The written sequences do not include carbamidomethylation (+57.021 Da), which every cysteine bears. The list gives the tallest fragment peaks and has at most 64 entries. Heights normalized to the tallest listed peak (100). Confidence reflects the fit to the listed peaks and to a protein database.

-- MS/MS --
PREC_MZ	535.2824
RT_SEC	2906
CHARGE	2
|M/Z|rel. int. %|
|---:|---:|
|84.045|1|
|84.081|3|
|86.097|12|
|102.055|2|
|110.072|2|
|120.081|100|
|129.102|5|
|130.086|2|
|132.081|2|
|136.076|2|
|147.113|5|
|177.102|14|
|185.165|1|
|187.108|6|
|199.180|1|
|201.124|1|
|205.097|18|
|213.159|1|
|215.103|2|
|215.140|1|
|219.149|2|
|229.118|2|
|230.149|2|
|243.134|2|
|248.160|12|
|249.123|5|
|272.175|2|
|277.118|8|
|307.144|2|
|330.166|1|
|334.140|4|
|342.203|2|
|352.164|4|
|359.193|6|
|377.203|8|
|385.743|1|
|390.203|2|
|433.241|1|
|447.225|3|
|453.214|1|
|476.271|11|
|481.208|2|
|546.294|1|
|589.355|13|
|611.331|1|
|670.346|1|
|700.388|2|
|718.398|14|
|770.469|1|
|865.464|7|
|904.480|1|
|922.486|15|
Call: FGFEIVETK
Confidence: confident, 99%
Formula: C51H76N10O15 | Monoisotopic mass: 1068.5492 Da | Precursor error: +1.0 ppm | Bonds covered: 8 of 8 | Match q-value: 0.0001 | Source protein: N-terminal methionine N(alpha)-acetyltransferase NatE (PSYICH_LOCUS915, A0A9P0CHB2) | Protein positions: 127-135
Ions assigned:
  84.045 Imm-E-H2O
  84.081 Imm-K-NH3
  86.097 Imm-L/I
  102.055 Imm-E
  120.081 Imm-F
  129.102 y1-H2O
  130.086 y1-NH3
  147.113 y1
  177.102 a2
  185.165 IV-CO internal
  201.124 VE-CO internal
  205.097 b2
  213.159 IV internal
  215.140 EI-CO internal
  229.118 VE internal
  230.149 y2-H2O
  243.134 EI internal
  248.160 y2
  249.123 FE-CO internal
  277.118 FE internal
  330.166 VET internal
  334.140 GFE internal
  342.203 EIV internal
  352.164 b3
  359.193 y3-H2O
  377.203 y3
  390.203 FEI internal
  433.241 y7 2+
  447.225 GFEI internal
  453.214 a4
  476.271 y4
  481.208 b4
  589.355 y5
  700.388 y6-H2O
  718.398 y6
  865.464 y7
  904.480 y8-H2O
  922.486 y8

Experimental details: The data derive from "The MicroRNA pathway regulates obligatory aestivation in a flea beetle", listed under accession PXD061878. The sample derives from Psylliodes chrysocephalus. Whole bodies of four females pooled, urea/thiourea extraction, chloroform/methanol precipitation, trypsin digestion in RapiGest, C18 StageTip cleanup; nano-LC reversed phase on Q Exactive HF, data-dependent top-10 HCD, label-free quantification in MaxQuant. The sample: material: whole body, adult females (pool of 4). Protease used: trypsin. The data were collected using HCD fragmentation.